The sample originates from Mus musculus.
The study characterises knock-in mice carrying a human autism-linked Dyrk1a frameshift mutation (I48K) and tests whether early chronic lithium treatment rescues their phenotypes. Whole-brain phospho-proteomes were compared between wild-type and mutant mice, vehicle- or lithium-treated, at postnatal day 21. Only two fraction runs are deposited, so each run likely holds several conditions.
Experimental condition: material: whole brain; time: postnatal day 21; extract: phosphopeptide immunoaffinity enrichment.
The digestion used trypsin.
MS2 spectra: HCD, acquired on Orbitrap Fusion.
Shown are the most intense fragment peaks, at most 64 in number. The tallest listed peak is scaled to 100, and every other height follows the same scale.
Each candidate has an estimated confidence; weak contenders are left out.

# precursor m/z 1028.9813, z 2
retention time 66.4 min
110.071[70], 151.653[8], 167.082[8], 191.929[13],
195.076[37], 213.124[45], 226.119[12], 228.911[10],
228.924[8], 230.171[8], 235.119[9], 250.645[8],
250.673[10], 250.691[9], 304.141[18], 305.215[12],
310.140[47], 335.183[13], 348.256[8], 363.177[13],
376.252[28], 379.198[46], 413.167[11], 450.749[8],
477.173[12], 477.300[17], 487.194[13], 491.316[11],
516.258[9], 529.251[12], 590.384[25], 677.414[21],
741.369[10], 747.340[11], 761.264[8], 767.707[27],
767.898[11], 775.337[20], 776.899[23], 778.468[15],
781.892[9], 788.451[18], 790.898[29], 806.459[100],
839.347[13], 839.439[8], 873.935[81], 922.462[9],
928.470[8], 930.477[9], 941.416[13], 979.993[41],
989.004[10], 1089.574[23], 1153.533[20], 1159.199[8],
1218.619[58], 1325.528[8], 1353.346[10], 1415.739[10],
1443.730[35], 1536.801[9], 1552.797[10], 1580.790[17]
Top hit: (tmtpro)-ATLSEPGEEPQHPS(ph)PP
Certainty: 0.99
Also possible: -
Elemental formula: C80[13C]7H135N20[15N]2O33P
Calculated monoisotopic mass: 2055.9475 Da
Cleavages seen: 10 of 15
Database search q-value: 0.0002
Source protein: Protein phosphatase 1 regulatory subunit 1B (Ppp1r1b, Q60829)
Position in protein: 179-194
Stretches of unproven order: P6-E8, P10-Q11, P13-S14
Fragment matches: 806.459: b5, 873.935: b14-H3PO4^2, 110.071: imm. H, 1218.619: b9, 379.198: y4-H3PO4, 213.124: y2, 979.993: prec-H3PO4^2, 1443.730: b11, 790.898: b12^2, 376.252: b1, 590.384: b3, 1089.574: b8, 677.414: b4, 1153.533: y11-H3PO4, 788.451: b5-H2O, 477.300: b2, 1580.790: b12, 778.468: a5, 363.177: int PQH, 839.347: y7, 477.173: y4, 226.119: int PQ, 305.215: cleaved tag, 413.167: int EPGE, 1415.739: a11, 741.369: y7-H3PO4, 1552.797: a12, 516.258: y5-H3PO4, 781.892: b12-H2O^2, 922.462: b15-H3PO4^2, 235.119: int HP, 348.256: a1